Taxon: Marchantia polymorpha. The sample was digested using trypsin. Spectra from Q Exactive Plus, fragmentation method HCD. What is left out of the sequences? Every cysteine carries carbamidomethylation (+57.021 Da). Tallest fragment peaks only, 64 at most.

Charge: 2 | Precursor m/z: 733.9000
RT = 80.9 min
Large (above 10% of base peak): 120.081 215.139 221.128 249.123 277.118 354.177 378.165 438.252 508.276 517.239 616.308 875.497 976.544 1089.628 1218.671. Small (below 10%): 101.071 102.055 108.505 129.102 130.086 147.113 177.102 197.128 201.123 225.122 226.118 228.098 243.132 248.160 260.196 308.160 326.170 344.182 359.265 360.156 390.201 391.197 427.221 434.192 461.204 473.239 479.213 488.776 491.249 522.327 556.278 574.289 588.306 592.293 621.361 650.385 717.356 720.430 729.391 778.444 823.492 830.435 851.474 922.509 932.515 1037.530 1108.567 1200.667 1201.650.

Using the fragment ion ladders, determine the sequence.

Precursor m/z = 733.9000, charge = 2+, neutral mass = 1465.785 Da.

y ions in order from the C-terminus, measured from water plus a proton (19.018):
y1 147.113: +128.095 = K
y2 260.196: +113.083 = L/I
y3 359.265: +99.069 = V
y4 522.327: +163.062 = Y
y5 650.385: +128.058 = Q
y6 778.444: +128.059 = Q
y7 875.497: +97.053 = P
y8 976.544: +101.047 = T
y9 1089.628: +113.084 = L/I
y10 1218.671: +129.043 = E
Step from the final y ion to the whole peptide (MH+): 248.12 = perhaps F + T (order unknown)

b fragments, read from the N-terminus, starting with one proton (1.007):
b2 249.123: +248.116 = perhaps F + T (order unknown)
b3 378.165: +129.042 = E
b4 491.249: +113.084 = L/I
b5 592.293: +101.044 = T

Partial sequence: {248.116}ELTPQQYVLK. Each L may be isoleucine.

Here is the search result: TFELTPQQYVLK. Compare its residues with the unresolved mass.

- TF: calculated 248.116, observed 248.116
The peptide's calculated mass is 1465.782 Da.

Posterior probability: 99%
What each peak is:
a2	221.128
y7	875.497
b2	249.123
b3	378.165
y8	976.544
y10	1218.671
y9	1089.628
y7 2+	438.252
int PQQ	354.177
int PQQYV	616.308
int LT	215.139
Imm-F	120.081
int PQQY	517.239
int FE	277.118
b4	491.249
int ELT-H2O	326.170
y4	522.327
y1	147.113
int PQQYVL	729.391
y2	260.196
y5	650.385
int EL	243.132
Imm-Q	101.071
int PQ	226.118
b3-H2O	360.156
b5-H2O	574.289
b5	592.293
int ELT	344.182
y10-H2O	1200.667
y3	359.265
y8 2+	488.776
int QYV	391.197
int EL-H2O	225.122
int FEL	390.201
y1-H2O	129.102
Imm-E	102.055
y1-NH3	130.086
y10-NH3	1201.650
int LT-H2O	197.128
b4-H2O	473.239
y6	778.444